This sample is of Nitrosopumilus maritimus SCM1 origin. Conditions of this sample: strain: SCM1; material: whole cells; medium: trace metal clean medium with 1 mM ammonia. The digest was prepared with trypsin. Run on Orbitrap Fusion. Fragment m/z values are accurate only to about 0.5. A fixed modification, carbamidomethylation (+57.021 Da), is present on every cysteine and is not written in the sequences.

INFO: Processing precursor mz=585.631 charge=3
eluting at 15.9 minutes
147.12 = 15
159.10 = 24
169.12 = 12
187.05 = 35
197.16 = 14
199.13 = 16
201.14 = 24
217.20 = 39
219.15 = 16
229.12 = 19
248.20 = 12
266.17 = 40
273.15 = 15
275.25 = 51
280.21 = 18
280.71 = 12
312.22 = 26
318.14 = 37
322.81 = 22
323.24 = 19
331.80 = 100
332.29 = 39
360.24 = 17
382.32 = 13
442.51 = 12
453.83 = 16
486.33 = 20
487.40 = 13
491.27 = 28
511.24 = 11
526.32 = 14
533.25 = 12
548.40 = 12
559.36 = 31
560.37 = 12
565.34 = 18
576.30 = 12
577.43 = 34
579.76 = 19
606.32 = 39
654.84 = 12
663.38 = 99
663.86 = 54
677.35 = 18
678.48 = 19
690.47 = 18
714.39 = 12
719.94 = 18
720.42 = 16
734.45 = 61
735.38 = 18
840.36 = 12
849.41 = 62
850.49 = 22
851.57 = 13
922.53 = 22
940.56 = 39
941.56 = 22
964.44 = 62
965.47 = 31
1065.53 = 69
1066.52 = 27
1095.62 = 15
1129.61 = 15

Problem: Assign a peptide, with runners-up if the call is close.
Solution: HKPTILTDDGADMNVK - very high

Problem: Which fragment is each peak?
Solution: 147.12 [y1], 360.24 [y3], 491.27 [y4], 606.32 [y5], 677.35 [y6], 734.45 [y7], 849.41 [y8], 964.44 [y9], 1065.53 [y10], 533.25 [y10++], 266.17 [b2], 577.43 [b5], 690.47 [b6], 453.83 [b8++], 511.24 [b9++], 248.20 [b2-H2O], 559.36 [b5-H2O], 579.76 [parent-H2O+++], 735.38 [y7 isotope], 850.49 [y8 isotope], 965.47 [y9 isotope], 1066.52 [y10 isotope]

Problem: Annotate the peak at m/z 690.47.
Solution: The peak at m/z 690.47 is the ion b6, which here means the first 6 residues (HKPTIL), charge 1+.

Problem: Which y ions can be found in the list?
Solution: y1, y3, y4, y5, y6, y7, y8, y9 and y10.

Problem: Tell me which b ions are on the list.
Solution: b2, b5, b6, b8 and b9.

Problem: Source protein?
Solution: Adenosylhomocysteinase (Nmar_0964, A9A2E9), residues 116 to 131.